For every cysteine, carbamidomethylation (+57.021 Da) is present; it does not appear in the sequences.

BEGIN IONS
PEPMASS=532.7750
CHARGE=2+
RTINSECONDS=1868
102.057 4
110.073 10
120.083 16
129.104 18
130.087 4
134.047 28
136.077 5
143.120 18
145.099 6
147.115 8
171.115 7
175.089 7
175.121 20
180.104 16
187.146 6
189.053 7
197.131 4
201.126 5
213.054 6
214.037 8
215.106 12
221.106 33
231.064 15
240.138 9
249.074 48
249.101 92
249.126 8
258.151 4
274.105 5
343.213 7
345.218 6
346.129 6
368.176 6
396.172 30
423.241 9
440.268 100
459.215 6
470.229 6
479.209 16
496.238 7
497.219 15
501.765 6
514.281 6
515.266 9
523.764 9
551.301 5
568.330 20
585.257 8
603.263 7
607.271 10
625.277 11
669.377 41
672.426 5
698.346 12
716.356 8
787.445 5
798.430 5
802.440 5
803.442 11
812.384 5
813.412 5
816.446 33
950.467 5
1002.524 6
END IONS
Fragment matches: imm(H) 110.073, imm(F) 120.083, y(1) 175.121, a(2) 221.106, b(2) 249.101, internal FT 249.126, y(3) 343.213, a(3) 368.176, b(3) 396.172, y(4)-NH3 423.241, y(4) 440.268, b(4)-H2O 479.209, b(4) 497.219, precursor-H2O^2 523.764, y(5)-NH3 551.301, y(5) 568.330, b(5)-H2O 607.271, b(5) 625.277, y(6) 669.377, y(7)-H2O 798.430, y(7) 816.446
Peptide: (pyro)-QHFTQPPAR - 0.99
Formula: C48H69N15O13
Precursor mass error: +14.6 ppm
Backbone bonds with an ion: 6 of 8
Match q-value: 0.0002
Neutral mass: 1063.535 Da

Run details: Sample conditions: material: bacterial cells; medium: meat simulation medium; time: exponential growth phase. Protease used: trypsin. Note that the data were acquired on Q Exactive HF-X with HCD fragmentation.